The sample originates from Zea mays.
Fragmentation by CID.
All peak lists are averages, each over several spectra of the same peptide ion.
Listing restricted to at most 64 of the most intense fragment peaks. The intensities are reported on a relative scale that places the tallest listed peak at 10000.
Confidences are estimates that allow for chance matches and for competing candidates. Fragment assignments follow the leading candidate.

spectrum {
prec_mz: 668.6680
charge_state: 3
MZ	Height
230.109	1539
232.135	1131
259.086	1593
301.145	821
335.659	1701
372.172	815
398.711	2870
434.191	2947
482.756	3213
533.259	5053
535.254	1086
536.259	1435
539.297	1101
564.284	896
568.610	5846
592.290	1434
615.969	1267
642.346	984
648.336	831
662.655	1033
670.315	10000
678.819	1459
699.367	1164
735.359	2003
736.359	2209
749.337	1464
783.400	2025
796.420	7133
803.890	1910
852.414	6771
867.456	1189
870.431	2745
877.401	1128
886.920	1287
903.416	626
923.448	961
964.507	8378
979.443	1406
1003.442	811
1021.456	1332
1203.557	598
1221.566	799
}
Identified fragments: y2 +GR (232.135); y4 +SD (434.191); y5 +V (533.259); y6 +H (670.315); y6^2+ (335.659); y7 +I (783.400); y8 +S (870.431); y11^2+ +GSL (564.284); y13^2+ +ND (678.819); y14^2+ +L (735.359); y15^2+ +H (803.890); y16^2+ +P (852.414); y17^3+ +A (592.290); y18^2+ +A (923.448); y18^3+ (615.969); b3 +SAA (230.109); b4 +A (301.145); b6 +PH (535.254); b7 +L (648.336); b9 +ND (877.401); b11 +GS (1021.456); b13 +LS (1221.566); b15^2+ +IH (736.359); b18^2+ +VSD (886.920); b11-H2O (1003.442); b13-H2O (1203.557); p-H2O^3+ (662.655)
Shortlist:
  SAAAPHLNDGSLSIHVSDGR	confident, 99%
Mods: none
Monoisotopic mass: 2002.9821 Da